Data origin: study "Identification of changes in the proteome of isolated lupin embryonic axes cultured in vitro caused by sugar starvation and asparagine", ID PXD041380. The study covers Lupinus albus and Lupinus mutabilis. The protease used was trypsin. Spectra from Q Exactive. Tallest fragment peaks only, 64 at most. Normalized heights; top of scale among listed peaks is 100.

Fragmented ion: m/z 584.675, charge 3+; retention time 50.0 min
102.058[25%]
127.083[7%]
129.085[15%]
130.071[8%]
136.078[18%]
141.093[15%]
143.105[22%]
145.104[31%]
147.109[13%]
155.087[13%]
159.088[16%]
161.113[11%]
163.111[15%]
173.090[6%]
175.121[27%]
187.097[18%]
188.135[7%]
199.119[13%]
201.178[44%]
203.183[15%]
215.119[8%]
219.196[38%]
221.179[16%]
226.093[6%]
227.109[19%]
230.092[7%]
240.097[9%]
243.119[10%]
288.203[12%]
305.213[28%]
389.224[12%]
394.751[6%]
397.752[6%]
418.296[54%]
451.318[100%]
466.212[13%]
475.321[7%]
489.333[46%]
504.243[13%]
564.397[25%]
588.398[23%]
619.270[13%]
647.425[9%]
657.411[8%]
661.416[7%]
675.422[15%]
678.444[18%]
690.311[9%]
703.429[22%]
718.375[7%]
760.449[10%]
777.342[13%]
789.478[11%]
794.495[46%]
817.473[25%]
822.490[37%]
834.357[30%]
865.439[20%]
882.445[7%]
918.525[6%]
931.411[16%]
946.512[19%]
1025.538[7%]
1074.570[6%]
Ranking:
#1 (itraq8)-IAVDGGEQNLK(itraq8) (confidence 0.99)
Elemental formula: C62[13C]14H130N20[15N]2O24; Calculated mass: 1751.0039 Da; Measured neutral mass: 1751.003 Da
Fragment matches: tag ion (305.213), b1 (418.296), y1 (451.318), b2 (489.333), y2 (564.397), b3 (588.398), y3-NH3 (661.416), y3 (678.444), b4 (703.429), b5 (760.449), y4-NH3 (789.478), b6 (817.473), y5-NH3 (918.525), b7 (946.512), b8 (1074.570)